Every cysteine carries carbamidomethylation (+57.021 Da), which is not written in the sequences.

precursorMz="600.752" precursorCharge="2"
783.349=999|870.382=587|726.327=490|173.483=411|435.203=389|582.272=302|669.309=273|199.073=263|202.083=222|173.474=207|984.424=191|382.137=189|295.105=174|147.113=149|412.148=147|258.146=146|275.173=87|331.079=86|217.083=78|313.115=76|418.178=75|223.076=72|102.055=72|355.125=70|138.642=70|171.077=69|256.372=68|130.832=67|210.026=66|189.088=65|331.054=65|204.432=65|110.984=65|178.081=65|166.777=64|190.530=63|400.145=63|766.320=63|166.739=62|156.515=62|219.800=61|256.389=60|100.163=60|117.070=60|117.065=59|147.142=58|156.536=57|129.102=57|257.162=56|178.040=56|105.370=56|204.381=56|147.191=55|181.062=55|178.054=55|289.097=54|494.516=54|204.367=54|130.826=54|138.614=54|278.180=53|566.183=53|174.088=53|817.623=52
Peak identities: 147.113 = y1, 275.173 = y2, 435.203 = y3, 582.272 = y4, 669.309 = y5, 726.327 = y6, 783.349 = y7, 870.382 = y8, 984.424 = y9, 217.083 = b2, 129.102 = y1-18, 257.162 = y2-18, 258.146 = y2-17, 418.178 = y3-17, 766.320 = y7-17, 199.073 = b2-18, 313.115 = b3-18, 400.145 = b4-18, 102.055 = a1, 189.088 = a2, 174.088 = int(SN-28), 202.083 = int(SN), 289.097 = int(CQ)
Candidate peptides:
1. ESNSGGSFCQK | 99%
Modified residues: only the fixed ones | Molecular formula: C47H73N15O20S | Monoisotopic mass: 1199.4877 Da | Bonds covered: 9 of 10 | Protein's organism: Nitratidesulfovibrio vulgaris | Stretches of unproven order: E1-S2

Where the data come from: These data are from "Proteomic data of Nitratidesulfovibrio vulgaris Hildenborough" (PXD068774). Source organism: Nitratidesulfovibrio vulgaris str. Hildenborough. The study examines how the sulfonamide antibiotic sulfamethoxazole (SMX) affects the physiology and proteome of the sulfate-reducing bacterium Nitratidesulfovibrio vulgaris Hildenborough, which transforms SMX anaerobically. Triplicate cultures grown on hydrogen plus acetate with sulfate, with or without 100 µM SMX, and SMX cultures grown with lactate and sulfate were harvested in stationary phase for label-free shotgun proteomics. Conditions of this sample: strain: Hildenborough DSM 644; material: whole cell pellet; treatment: no sulfamethoxazole; dose: 0 µM; medium: hydrogen, acetate, sulfate; time: day 31, late stationary phase; extract: tryptic digest of crude extract. Cleaved with trypsin. How were the spectra acquired? On Orbitrap Fusion, using HCD.